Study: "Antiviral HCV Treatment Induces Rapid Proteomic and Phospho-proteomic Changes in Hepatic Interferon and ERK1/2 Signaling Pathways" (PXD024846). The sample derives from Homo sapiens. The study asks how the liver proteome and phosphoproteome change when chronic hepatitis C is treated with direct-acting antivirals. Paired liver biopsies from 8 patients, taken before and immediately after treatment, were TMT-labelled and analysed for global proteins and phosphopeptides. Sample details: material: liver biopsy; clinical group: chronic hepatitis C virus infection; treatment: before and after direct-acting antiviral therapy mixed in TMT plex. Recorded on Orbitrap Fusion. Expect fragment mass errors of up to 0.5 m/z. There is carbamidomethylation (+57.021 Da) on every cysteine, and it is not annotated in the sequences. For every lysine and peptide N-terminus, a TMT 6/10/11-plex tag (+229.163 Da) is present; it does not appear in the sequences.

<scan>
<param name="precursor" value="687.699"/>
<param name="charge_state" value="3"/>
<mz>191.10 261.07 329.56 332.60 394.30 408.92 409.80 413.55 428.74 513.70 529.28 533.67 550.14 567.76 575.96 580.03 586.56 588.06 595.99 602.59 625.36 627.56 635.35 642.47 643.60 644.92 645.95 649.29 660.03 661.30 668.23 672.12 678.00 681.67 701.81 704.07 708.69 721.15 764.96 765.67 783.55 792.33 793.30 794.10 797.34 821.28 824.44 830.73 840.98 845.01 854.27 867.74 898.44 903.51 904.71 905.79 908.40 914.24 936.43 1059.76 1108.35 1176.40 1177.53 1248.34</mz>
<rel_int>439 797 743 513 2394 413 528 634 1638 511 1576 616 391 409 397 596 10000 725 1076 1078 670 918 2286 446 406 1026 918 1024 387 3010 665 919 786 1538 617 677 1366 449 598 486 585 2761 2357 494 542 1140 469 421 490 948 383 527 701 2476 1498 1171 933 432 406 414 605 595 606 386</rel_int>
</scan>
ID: KAES(+79.97)AEDFPILFR [0.99]
PTMs: phosphorylation on S4 | Share of listed intensity explained: 40% | Taxon: Homo sapiens | Measured neutral mass: 2060.075 Da | Stretches of unproven order: K1-E3, S4-D7, F8-R13
What each peak is: 792.33 [y6], 394.30 [b3 2+], 635.35 [b7 2+], 936.43 [b4-H2O], 428.74 [b4-H3PO4 2+], 529.28 [b6-H3PO4 2+], 586.56 [b7-H3PO4 2+], 660.03 [b8-H3PO4 2+], 764.96 [b10-H3PO4 2+], 821.28 [b11-H3PO4 2+], 708.69 [b9-H3PO4 2+ or b8 2+], 681.67 [precursor-H2O 3+]